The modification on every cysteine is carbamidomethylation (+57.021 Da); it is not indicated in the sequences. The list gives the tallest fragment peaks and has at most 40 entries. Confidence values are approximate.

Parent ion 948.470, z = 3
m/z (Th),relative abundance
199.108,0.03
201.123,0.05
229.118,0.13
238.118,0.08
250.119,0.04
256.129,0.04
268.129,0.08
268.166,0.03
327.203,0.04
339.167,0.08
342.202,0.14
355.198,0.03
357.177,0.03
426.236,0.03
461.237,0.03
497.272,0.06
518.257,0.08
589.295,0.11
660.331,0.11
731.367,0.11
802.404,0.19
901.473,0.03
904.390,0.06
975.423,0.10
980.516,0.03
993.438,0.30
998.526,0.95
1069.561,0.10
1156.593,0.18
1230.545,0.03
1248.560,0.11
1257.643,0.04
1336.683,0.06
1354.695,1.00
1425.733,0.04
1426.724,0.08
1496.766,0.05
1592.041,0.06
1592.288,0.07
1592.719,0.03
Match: DLLMSM(ox)GSAAPSAVAAPTSAPVAAAAGGGAEK [0.70]; DLLM(ox)SMGSAAPSAVAAPTSAPVAAAAGGGAEK [0.30]
Localization is not certain.
Observed mass: 2842.388 Da
Ions assigned (first sequence):
- 461.237: y5
- 518.257: y6
- 589.295: y7
- 660.331: y8
- 731.367: y9
- 802.404: y10
- 901.473: y11
- 998.526: y12
- 1069.561: y13
- 1156.593: y14
- 1257.643: y15
- 1354.695: y16
- 1425.733: y17
- 1496.766: y18
- 229.118: b2
- 342.202: b3
- 993.438: b10
- 1248.560: b13
- 980.516: y12-H2O
- 1336.683: y16-H2O
- 904.390: b9-H2O
- 975.423: b10-H2O
- 1230.545: b13-H2O
- 201.123: a2
- 199.108: int PT
- 238.118: int APS-H2O
- 256.129: int APS
- 268.166: int APV
- 355.198: int PSAV
- 357.177: int APTS
- 426.236: int PSAVA
- 497.272: int PSAVAA

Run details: The analysed material came from Schistosoma mansoni. Sample details: material: esophageal fragment; time: adult, 45 days after mouse infection. Protease: trypsin.